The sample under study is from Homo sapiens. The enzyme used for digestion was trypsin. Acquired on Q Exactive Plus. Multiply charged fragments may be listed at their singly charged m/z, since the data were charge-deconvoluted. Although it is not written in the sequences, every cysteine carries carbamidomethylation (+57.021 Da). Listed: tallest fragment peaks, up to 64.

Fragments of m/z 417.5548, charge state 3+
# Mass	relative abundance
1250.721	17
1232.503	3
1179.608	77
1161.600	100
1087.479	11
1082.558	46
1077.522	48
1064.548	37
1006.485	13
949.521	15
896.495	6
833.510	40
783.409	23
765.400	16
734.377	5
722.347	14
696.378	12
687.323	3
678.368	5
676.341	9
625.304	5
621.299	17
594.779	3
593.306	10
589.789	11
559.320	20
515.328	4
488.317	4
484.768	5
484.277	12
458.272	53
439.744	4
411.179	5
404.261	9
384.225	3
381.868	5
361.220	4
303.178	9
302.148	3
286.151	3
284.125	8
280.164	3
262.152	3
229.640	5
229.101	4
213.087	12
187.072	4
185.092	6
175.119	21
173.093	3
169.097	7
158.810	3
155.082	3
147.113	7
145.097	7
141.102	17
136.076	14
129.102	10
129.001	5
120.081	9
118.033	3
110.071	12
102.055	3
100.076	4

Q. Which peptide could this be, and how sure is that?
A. APDALSHTPSVR
Match confidence: 0.99

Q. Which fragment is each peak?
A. 175.119 y1 | 361.220 y3 | 458.272 y4 | 229.640 y4++ | 559.320 y5 | 280.164 y5++ | 696.378 y6 | 783.409 y7 | 896.495 y8 | 1082.558 y10 | 1179.608 y11 | 169.097 b2 | 284.125 b3 | 678.368 y6-H2O | 765.400 y7-H2O | 439.744 y8-H2O++ | 949.521 y9-H2O | 1064.548 y10-H2O | 1161.600 y11-H2O | 141.102 a2 | 185.092 int. PS | 187.072 int. DA | 213.087 int. PD | 621.299 int. PDALSH | 110.071 imm(H)

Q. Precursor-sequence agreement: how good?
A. Since the calculated m/z is 417.5544, the error works out to +0.9 ppm.

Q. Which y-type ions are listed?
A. y1, y3, y4, y5, y6, y7, y8, y10 and y11.